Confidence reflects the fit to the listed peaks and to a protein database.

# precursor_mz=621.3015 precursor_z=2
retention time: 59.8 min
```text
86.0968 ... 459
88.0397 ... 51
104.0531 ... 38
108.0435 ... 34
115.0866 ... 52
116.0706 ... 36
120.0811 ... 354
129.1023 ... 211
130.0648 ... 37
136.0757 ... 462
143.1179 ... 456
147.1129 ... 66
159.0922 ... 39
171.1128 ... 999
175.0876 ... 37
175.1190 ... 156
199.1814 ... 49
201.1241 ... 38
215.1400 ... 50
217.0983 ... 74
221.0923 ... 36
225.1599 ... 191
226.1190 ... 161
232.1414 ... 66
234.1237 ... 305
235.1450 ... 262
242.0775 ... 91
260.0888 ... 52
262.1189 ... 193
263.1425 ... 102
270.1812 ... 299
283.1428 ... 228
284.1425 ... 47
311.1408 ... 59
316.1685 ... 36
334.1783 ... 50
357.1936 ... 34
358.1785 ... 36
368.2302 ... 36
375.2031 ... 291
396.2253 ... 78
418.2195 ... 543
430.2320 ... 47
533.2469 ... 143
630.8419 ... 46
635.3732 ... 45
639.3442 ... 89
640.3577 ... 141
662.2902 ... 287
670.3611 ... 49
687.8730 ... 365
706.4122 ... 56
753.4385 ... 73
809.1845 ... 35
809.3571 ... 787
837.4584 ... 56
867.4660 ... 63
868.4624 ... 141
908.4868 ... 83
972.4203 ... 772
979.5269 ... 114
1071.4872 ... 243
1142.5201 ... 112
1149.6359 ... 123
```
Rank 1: VAVYFEDWGR
P(correct): 0.99
Alternatives: -
Formula: C59H80N14O16
Monoisotopic mass: 1240.5877 Da
Error: +0.6 ppm
Matched intensity: 57%
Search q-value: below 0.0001
Measured neutral mass: 1240.588 Da
Peak annotations: {"b2": 171.11, "y6": 809.36, "y7": 972.42, "y3": 418.22, "imm Y": 136.08, "a2": 143.12, "imm F": 120.08, "b3": 270.18, "y5": 662.29, "y8": 1071.49, "internal-YF-CO": 283.14, "y1": 175.12, "y4": 533.25, "y9": 1142.52, "y2": 232.14, "internal-YF": 311.14, "imm D": 88.04, "internal-AVY": 334.18, "imm W": 159.09}
Probable second peptide in the scan: NFLIPQGLAAMATTSAKK [z=3] - y1 147.11, b2 262.12, b3 375.20, y6 635.37, y7 706.41, y9 908.49, y10 979.53, y12 1149.64

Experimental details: This sample is of Maribacter sp. MAR_2009_72 origin. Sample conditions: strain: MAR_2009_72 (DSM 29384); material: cells; medium: HaHa_100V with 0.3 g/L casamino acids; treatment: galactose; dose: 2 g/L; time: harvest at OD600 0.25. The proteins underwent trypsin digestion. The peptide ions were fragmented by HCD; the mass spectrometer was Q Exactive HF.